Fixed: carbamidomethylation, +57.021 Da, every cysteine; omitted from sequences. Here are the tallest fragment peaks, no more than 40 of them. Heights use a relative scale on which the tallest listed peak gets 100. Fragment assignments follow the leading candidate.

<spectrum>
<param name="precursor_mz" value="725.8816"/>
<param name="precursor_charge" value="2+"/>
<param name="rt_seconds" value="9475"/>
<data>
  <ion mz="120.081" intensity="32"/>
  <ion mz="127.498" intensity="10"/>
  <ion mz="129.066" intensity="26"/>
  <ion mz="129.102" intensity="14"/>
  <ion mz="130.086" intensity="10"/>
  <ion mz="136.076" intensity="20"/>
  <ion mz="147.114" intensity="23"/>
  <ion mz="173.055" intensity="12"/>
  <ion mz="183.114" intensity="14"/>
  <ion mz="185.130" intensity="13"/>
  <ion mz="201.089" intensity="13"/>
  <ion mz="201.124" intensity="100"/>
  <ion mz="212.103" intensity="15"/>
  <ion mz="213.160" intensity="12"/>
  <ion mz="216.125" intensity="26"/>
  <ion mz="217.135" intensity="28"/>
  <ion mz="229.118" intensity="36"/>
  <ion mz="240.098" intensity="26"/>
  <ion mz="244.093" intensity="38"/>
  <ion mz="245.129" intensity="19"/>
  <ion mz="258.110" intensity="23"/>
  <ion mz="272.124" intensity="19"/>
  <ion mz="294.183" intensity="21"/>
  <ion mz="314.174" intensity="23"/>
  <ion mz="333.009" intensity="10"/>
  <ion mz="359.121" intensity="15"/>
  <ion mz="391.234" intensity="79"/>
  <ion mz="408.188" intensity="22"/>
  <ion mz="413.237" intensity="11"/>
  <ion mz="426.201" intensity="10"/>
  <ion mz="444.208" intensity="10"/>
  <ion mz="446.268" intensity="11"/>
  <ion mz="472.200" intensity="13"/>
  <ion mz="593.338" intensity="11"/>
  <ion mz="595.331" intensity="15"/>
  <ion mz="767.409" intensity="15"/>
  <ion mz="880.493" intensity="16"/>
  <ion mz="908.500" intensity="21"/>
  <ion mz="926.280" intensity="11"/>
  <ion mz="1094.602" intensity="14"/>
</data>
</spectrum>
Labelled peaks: 147.114 = y1, 294.183 = y2, 391.234 = y3, 595.331 = y5, 767.409 = y7, 880.493 = y8, 229.118 = b2, 472.200 = b5, 129.102 = y1-H2O, 130.086 = y1-NH3, 201.124 = a2, 129.066 = int(GA), 173.055 = int(DG), 185.130 = int(LA), 213.160 = int(VL), 217.135 = int(FP-CO), 244.093 = int(DGA), 245.129 = int(FP), 120.081 = imm F
Proposed sequence: DLDGAVLATGFPFK
Probability: 0.99
Other possibilities: none
Elemental formula: C68H103N15O20
Error: -1.2 ppm
Intensity explained: 61%
Bond coverage: 8 of 13
Species: Proteus mirabilis
Observed mass: 1449.749 Da
Residues whose order the peaks leave open: D1-L2, D3-A5, A8-T9, G10-F11
Likely co-fragmented peptide: EQVSVALMFLTGR, 2+, precursor 725.89. Ions: 258.110 = b2, 444.208 = b4, 593.338 = y5, 908.500 = y8, 1094.602 = y10

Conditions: Species listed for the study: Candida albicans and Proteus mirabilis HI4320. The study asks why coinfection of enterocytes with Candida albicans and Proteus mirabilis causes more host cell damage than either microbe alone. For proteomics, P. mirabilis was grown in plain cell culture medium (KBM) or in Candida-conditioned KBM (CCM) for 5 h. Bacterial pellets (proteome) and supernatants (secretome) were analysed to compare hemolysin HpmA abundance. Sample conditions: strain: HI4320; medium: KBM cell culture medium; treatment: none (unconditioned medium); time: 5 h. Protease used: trypsin. Mass spectrometer: Q Exactive HF.